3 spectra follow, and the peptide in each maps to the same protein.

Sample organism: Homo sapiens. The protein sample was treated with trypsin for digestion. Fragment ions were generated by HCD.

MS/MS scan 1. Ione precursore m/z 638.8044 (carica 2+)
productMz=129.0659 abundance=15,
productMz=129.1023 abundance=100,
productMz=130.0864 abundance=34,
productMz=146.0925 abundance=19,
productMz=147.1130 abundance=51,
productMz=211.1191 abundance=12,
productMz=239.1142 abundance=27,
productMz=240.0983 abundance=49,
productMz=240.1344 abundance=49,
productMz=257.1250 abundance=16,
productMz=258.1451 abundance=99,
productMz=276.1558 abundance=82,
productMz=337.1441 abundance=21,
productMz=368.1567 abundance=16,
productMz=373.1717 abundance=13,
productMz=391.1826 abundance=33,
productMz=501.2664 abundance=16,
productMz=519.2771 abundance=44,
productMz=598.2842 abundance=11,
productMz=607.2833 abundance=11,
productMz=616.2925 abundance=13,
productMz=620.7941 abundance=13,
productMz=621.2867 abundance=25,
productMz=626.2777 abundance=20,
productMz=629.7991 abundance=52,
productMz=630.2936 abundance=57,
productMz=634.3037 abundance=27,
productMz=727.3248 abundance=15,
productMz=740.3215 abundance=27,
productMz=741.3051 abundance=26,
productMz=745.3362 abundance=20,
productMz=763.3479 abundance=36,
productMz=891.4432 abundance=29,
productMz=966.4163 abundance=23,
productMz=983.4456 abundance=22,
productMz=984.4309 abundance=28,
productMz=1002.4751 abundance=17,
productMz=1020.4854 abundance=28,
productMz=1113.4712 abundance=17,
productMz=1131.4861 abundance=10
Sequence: QQEKEDKDEK 99%
Fragment assignments:
129.10 → y1-H2O
258.15 → y2-H2O
276.16 → y2
630.29 → prec-NH3(2+)
629.80 → prec-H2O(2+)
147.11 → y1
240.10 → b2-NH3
519.28 → y4
763.35 → y6
130.09 → y1-NH3
391.18 → y3
891.44 → y7
1020.49 → y8
984.43 → b8-NH3
634.30 → y5
740.32 → b6-H2O
239.11 → b2-H2O
741.31 → b6-NH3
983.45 → b8-H2O
626.28 → b5-NH3
745.34 → y6-H2O
1113.47 → b9-NH3
1002.48 → y8-H2O
501.27 → y4-H2O
368.16 → b3-H2O
257.13 → b2
373.17 → y3-H2O
616.29 → y5-H2O

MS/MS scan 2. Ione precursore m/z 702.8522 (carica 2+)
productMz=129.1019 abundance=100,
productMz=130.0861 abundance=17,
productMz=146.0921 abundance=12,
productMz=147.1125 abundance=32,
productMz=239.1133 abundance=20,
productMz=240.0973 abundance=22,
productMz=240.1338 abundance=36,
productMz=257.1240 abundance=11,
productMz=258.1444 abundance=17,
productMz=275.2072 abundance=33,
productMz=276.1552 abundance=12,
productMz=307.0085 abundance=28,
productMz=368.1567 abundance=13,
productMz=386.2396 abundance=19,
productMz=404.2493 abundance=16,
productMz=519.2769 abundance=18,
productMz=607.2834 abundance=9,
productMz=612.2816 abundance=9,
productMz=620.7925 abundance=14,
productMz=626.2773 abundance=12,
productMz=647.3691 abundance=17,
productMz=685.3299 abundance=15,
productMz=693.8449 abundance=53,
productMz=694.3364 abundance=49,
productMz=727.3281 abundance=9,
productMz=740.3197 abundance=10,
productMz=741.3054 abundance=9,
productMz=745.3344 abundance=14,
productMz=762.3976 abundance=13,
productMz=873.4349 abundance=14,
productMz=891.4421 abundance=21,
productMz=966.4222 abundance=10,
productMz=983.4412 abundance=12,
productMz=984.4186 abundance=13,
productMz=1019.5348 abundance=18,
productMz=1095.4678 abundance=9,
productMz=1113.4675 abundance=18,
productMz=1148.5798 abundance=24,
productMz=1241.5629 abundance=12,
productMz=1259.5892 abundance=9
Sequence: QQEKEDKDEKK 99%
Fragment assignments:
129.10 → y1-H2O
693.84 → prec-H2O(2+)
694.34 → prec-NH3(2+)
240.13 → EK-H2O internal
275.21 → y2
147.11 → y1
1148.58 → y9
240.10 → b2-NH3
891.44 → y7
239.11 → b2-H2O
386.24 → y3-H2O
1113.47 → b9-NH3
519.28 → y4
1019.53 → y8
647.37 → y5
130.09 → y1-NH3
258.14 → EK internal
404.25 → y3
620.79 → b10-H2O(2+)
873.43 → y7-H2O
762.40 → y6
984.42 → b8-NH3
368.16 → b3-H2O
1241.56 → b10-NH3
626.28 → b5-NH3
983.44 → b8-H2O
257.12 → b2
740.32 → b6-H2O
741.31 → b6-NH3

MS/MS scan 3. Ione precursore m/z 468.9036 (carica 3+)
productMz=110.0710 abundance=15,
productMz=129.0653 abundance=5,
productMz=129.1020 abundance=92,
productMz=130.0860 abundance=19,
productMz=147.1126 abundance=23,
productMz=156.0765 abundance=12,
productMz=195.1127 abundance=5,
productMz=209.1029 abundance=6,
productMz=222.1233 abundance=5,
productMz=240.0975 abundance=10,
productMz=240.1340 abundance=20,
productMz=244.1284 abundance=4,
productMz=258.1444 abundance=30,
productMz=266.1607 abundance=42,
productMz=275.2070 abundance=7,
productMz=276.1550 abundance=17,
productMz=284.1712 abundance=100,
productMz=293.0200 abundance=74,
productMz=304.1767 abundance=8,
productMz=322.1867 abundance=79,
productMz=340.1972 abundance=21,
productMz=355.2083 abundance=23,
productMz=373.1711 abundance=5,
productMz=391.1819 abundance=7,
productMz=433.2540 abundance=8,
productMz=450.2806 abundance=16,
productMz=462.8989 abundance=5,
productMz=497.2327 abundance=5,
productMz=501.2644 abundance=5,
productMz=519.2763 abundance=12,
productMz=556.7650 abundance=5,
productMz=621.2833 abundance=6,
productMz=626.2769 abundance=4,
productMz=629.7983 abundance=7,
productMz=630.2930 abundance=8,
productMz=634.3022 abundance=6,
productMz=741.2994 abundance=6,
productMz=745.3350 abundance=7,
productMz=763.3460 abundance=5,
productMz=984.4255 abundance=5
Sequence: KQQEKEDKDEK 99%
Fragment assignments:
129.10 → y1-H2O
258.14 → y2-H2O
147.11 → y1
240.13 → b2-NH3
130.09 → y1-NH3
276.16 → y2
519.28 → y4
630.29 → y10-NH3(2+)
391.18 → y3
745.34 → y6-H2O
629.80 → b10(2+)
621.28 → b10-NH3(2+)
634.30 → y5
373.17 → y3-H2O
497.23 → b4-NH3
501.26 → y4-H2O
763.35 → y6
556.77 → b9-NH3(2+)
462.90 → prec-H2O(3+)

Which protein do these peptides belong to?
Proteasome activator complex subunit 1 (PSME1, Q06323).

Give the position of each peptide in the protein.
KQQEKEDKDEK (79-89), QQEKEDKDEK (80-89), QQEKEDKDEKK (80-90).

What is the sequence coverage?
Of the 249 residues in the protein, the peptides cover 12, or 5%.